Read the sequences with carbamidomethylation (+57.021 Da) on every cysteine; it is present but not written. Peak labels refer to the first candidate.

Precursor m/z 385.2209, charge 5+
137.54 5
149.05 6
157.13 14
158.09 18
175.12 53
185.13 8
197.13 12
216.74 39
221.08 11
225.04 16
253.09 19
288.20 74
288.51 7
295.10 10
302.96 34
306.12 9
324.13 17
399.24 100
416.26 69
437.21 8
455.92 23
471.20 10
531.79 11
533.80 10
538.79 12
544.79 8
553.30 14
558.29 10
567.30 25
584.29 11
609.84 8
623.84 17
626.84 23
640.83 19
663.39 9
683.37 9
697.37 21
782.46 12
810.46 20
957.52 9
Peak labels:
| m/z | ion |
|---|---|
| 399.24 | y3-NH3 |
| 288.20 | y2 |
| 416.26 | y3 |
| 175.12 | y1 |
| 697.37 | b13(2+) |
| 253.09 | int DH |
| 158.09 | y1-NH3 |
| 623.84 | b12(2+) |
| 324.13 | int ADH |
| 157.13 | a2 |
| 538.79 | b10(2+) |
| 584.29 | b5 |
| 471.20 | int ADHF |
| 185.13 | b2 |
| 437.21 | b4 |
Proposed sequence: LADHFGGKLHLGFIQIR
Probability correct: 0.99
Monoisotopic mass: 1921.0686 Da; Precursor error: -0.3 ppm; Bonds covered: 9 of 16; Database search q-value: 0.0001; Source protein: Putative RNA-binding protein Luc7-like 1 (LUC7L, Q9NQ29); Location: 206-222; Organism: Homo sapiens

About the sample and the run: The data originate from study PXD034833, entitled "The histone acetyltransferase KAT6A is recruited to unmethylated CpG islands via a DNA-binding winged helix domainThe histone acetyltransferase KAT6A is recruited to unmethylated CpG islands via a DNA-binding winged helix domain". Sample species: Homo sapiens. Experimental condition: strain: HEK293; material: cells; extract: FLAG immunoprecipitation. The digest was prepared with trypsin. Acquired on Q Exactive HF with HCD.